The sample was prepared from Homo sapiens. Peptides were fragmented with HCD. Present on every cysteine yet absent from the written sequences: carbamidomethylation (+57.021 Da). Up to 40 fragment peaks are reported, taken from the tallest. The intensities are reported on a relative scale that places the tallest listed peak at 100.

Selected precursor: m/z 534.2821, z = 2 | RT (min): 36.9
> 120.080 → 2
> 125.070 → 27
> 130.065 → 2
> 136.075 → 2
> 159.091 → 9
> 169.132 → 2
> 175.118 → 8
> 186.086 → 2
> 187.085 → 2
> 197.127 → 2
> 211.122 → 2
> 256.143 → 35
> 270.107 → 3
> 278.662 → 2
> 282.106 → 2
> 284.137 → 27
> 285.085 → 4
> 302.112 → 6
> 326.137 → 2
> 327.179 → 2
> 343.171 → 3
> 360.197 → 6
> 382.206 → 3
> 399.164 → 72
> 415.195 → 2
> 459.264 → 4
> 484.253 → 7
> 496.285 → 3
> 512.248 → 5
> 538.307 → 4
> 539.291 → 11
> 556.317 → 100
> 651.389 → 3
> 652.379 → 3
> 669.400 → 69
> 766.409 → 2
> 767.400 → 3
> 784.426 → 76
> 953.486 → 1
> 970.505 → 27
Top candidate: PWDLPVGQR
Confidence: confident
Molecular formula: C49H74N14O13 | Theoretical neutral mass: 1066.5560 Da | Mass error: -5.9 ppm | Intensity explained: 89% | Stretches of unproven order: G7-Q8
Identified fragments: 159.09 [imm W]; 169.13 [int PV-28]; 175.12 [y1]; 186.09 [int GQ]; 197.13 [int PV]; 256.14 [a2]; 278.66 [y5^2]; 284.14 [b2]; 302.11 [int WD]; 343.17 [y3-17]; 360.20 [y3]; 382.21 [int PVGQ]; 399.16 [b3]; 415.20 [int WDL]; 459.26 [y4]; 484.25 [a4]; 512.25 [b4]; 539.29 [y5-17]; 556.32 [y5]; 652.38 [y6-17]; 669.40 [y6]; 766.41 [y7-18]; 767.40 [y7-17]; 784.43 [y7]; 953.49 [y8-17]; 970.51 [y8]